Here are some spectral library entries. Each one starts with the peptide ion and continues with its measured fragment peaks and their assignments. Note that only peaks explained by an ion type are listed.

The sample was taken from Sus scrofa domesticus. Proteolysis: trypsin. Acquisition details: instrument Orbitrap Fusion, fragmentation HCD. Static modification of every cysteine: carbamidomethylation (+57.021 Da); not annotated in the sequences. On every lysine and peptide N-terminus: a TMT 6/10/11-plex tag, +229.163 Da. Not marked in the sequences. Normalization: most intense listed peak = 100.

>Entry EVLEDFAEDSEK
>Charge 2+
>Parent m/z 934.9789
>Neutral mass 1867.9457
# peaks
[230.170, 100] whole tag
[331.218, 13] a1
[359.212, 46] b1
[376.275, 49] y1
[430.286, 14] a2
[458.281, 30] b2
[505.317, 6] y2
[571.365, 16] b3
[592.349, 35] y3
[700.407, 11] b4
[707.376, 11] y4
[815.433, 42] b5
[907.457, 13] y6
[925.970, 10] p-18^2
[962.500, 11] b6
[1033.538, 7] b7
[1054.523, 16] y7
[1162.580, 5] b8
[1169.550, 9] y8
[1277.608, 9] b9
Certainty: 0.99

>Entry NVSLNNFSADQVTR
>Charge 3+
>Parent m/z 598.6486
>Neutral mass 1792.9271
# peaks
[120.081, 93] Imm-F
[175.119, 31] y1
[230.170, 53] whole tag
[244.093, 14] int(DQ)
[259.140, 11] y2-17
[276.167, 14] y2
[344.213, 42] b1
[375.235, 12] y3
[402.162, 8] int(SADQ)
[415.286, 19] a2
[443.282, 59] b2
[486.267, 9] y4-17
[503.294, 56] y4
[512.303, 36] b3-18
[530.314, 96] b3
[615.403, 14] a4
[618.320, 29] y5
[625.387, 11] b4-18
[643.397, 46] b4
[689.357, 51] y6
[729.444, 7] a5
[757.440, 61] b5
[776.389, 100] y7
[843.488, 8] a6
[854.456, 16] b6-17
[871.482, 41] b6
[923.458, 18] y8
Certainty: 0.99